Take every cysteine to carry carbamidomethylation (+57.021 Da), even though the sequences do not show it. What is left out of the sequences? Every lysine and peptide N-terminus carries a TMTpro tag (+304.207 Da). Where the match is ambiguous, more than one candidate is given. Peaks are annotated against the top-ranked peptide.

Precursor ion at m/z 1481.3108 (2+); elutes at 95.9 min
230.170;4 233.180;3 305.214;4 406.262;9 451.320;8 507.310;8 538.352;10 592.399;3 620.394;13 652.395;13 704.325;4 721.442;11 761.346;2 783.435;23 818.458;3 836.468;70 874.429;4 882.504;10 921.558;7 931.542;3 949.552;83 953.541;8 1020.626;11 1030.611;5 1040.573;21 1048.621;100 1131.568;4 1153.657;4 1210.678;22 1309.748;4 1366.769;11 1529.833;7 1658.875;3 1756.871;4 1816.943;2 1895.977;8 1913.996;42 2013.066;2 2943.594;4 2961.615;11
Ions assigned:
* 451.32 = y(1)
* 538.35 = y(2)
* 652.40 = y(3)
* 783.44 = y(4)
* 882.50 = y(5)
* 953.54 = y(6)
* 1040.57 = y(7)
* 1153.66 = y(8)
* 1210.68 = y(9)
* 1309.75 = y(10)
* 1366.77 = y(11)
* 1529.83 = y(12)
* 1658.88 = y(13)
* 1816.94 = y(15)
* 1914.00 = y(16)
* 2013.07 = y(17)
* 406.26 = b(1)
* 507.31 = b(2)
* 620.39 = b(3)
* 721.44 = b(4)
* 836.47 = b(5)
* 949.55 = b(6)
* 1048.62 = b(7)
* 1895.98 = y(16)-H2O
* 818.46 = b(5)-H2O
* 931.54 = b(6)-H2O
* 1030.61 = b(7)-H2O
* 592.40 = a(3)
* 921.56 = a(6)
* 1020.63 = a(7)
* 2961.62 = precursor
* 305.21 = whole tag
Interpretation: TTLTDLVPGTEYGVGISAVMNSK, 0.99
Modifications: only the fixed ones
Molecular formula: C118[13C]14H219N27[15N]4O42S
Calculated monoisotopic mass: 2960.6026 Da
Mass error: +1.5 ppm
Matched intensity: 95%
From protein: Tenascin-R (Tnr, Q05546)
Taxon: Rattus norvegicus
Residues whose order the peaks leave open: G9-T10

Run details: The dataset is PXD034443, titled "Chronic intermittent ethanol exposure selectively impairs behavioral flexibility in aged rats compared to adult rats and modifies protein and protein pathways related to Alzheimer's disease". Sampled organism(s): Rattus norvegicus. Sample conditions: material: hippocampus; time: aged (70 weeks old at start); tmt mix: ethanol gavage and water gavage rats; fraction: 10. Protein digestion was performed with trypsin. Acquired on Q Exactive HF.